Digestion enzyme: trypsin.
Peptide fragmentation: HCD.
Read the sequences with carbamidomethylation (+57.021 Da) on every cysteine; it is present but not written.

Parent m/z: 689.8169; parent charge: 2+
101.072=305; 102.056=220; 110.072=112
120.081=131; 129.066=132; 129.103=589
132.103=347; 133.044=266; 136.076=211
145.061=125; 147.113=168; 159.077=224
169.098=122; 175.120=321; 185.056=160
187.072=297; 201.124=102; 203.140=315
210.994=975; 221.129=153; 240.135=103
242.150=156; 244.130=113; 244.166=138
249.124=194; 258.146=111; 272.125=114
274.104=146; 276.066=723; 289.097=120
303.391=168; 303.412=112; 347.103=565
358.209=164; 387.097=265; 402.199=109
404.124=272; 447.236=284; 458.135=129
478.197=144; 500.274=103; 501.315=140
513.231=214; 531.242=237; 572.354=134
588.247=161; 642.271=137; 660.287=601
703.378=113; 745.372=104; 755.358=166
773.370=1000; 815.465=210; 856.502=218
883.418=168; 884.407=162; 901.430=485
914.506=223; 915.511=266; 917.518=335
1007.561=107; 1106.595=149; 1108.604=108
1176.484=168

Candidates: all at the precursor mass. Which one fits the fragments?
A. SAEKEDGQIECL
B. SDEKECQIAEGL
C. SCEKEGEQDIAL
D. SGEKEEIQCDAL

Best fit: D
Series b and y, matched ions: 3 for A, 2 for B, 4 for C and 11 for D.

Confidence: 0.99
Matched peaks:
mz,ion
132.10,y1
203.14,y2
478.20,y4
145.06,b2
274.10,b3
402.20,b4
531.24,b5
660.29,b6
773.37,b7
901.43,b8
1176.48,b10
588.25,y5-H2O
513.23,b5-H2O
642.27,b6-H2O
755.36,b7-H2O
883.42,b8-H2O
884.41,b8-NH3
745.37,a7
347.10,internal CDA
404.12,internal QCD
500.27,internal KEEI
101.07,imm Q
102.06,imm E
133.04,imm C(cam)